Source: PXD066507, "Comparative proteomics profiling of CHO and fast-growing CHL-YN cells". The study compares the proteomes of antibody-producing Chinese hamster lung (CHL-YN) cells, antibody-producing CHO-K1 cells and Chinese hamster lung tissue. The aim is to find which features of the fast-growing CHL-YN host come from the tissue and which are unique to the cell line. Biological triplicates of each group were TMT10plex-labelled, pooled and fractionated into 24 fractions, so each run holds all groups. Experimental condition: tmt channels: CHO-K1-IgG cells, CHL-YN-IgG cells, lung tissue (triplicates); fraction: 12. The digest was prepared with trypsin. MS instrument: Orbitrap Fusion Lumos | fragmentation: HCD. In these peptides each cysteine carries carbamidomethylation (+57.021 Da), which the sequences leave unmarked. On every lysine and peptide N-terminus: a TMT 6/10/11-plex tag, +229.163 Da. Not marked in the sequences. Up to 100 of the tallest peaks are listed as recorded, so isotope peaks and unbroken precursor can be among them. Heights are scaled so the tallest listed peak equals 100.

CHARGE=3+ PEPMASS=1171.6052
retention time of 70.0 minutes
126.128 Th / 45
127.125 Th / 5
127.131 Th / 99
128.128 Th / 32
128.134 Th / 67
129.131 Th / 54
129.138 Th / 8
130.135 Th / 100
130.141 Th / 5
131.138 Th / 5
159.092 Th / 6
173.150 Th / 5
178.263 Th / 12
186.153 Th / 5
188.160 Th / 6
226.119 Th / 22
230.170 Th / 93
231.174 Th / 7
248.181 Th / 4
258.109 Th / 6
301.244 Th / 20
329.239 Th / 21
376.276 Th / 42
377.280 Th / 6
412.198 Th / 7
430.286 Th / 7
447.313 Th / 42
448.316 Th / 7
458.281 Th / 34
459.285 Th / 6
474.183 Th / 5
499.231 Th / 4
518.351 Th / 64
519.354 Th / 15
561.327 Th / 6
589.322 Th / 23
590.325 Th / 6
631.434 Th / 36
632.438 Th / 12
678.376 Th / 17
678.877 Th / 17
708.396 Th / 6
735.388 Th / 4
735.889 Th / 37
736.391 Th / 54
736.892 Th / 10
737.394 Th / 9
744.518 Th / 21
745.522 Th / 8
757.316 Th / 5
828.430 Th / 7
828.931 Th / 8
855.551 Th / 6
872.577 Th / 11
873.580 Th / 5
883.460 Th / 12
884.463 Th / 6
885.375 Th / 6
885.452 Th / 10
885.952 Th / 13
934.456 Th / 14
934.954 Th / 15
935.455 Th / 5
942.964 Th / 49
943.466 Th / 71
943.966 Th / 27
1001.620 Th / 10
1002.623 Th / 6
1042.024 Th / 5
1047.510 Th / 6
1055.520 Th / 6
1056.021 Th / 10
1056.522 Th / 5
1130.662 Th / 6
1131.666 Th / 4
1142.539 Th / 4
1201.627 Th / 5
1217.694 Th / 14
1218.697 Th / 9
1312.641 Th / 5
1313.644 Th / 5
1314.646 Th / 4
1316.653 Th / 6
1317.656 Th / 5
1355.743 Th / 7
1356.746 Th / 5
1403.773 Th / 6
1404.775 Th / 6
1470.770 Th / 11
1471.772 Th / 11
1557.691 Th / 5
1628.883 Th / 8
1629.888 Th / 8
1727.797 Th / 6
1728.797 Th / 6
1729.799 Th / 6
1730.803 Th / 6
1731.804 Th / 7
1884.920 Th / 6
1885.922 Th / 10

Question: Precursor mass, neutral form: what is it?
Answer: 3511.794 Da, the result of (m/z minus 1.00728) times 3.

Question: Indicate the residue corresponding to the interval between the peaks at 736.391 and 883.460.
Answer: The residue matching the gap of 147.069 is phenylalanine (F), residue mass 147.068.

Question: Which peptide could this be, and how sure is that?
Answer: VEMFFKDDANNDPQWSEEQLIAAK [99%]

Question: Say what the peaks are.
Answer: 126.13 = reporter ion; 127.13 = reporter ion; 127.13 = reporter ion; 128.13 = reporter ion; 128.13 = reporter ion; 129.13 = reporter ion; 129.14 = reporter ion; 130.14 = reporter ion; 130.14 = reporter ion; 131.14 = reporter ion; 159.09 = imm W; 226.12 = int. PQ; 230.17 = tag ion; 231.17 = tag ion isotope; 258.11 = int. EQ; 301.24 = a(1)+; 329.24 = b(1)+; 376.28 = y(1)+; 377.28 = y(1)+ isotope; 412.20 = int. PQW; 430.29 = a(2)+; 447.31 = y(2)+; 448.32 = y(2)+ isotope; 458.28 = b(2)+; 459.29 = b(2)+ isotope; 474.18 = int. SEEQ; 499.23 = int. PQWS; 518.35 = y(3)+; 519.35 = y(3)+ isotope; 561.33 = a(3)+; 589.32 = b(3)+; 590.33 = b(3)+ isotope; 631.43 = y(4)+; 632.44 = y(4)+ isotope; 678.38 = b(7)++; 678.88 = b(7)++ isotope; 708.40 = a(4)+; 735.39 = int. FKDD; 735.89 = b(8)++; 736.39 = b(4)+; 737.39 = b(4)+ isotope; 744.52 = y(5)+; 745.52 = y(5)+ isotope; 757.32 = int. PQWSEE; 828.43 = b(10)++; 828.93 = b(10)++ isotope; 855.55 = y(6)-NH3+; 872.58 = y(6)+; 873.58 = y(6)+ isotope; 883.46 = b(5)+; 884.46 = b(5)+ isotope; 885.45 = b(11)++; 885.95 = b(11)++ isotope; 934.46 = b(12)-NH3++; 934.95 = b(12)-NH3++ isotope; 935.46 = b(12)-NH3++ 2nd isotope; 942.96 = b(12)++; 943.47 = b(12)++ isotope; 943.97 = b(12)++ 2nd isotope; 1001.62 = y(7)+; 1002.62 = y(7)+ isotope; 1055.52 = b(14)++; 1056.02 = b(14)++ isotope; 1056.52 = b(14)++ 2nd isotope; 1130.66 = y(8)+; 1131.67 = y(8)+ isotope; 1217.69 = y(9)+; 1218.70 = y(9)+ isotope; 1355.74 = b(7)+; 1356.75 = b(7)+ isotope; 1403.77 = y(10)+; 1404.78 = y(10)+ isotope; 1470.77 = b(8)+; 1471.77 = b(8)+ isotope; 1628.88 = y(12)+; 1629.89 = y(12)+ isotope; 1884.92 = b(12)+; 1885.92 = b(12)+ isotope

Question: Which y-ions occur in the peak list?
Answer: y1, y2, y3, y4, y5, y6, y7, y8, y9, y10 and y12.

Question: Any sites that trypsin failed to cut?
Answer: The peptide has 1, after K6.

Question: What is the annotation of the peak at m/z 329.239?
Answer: The ion b(1)+ gives the peak at m/z 329.239; it corresponds to the first residue (V), charge 1+.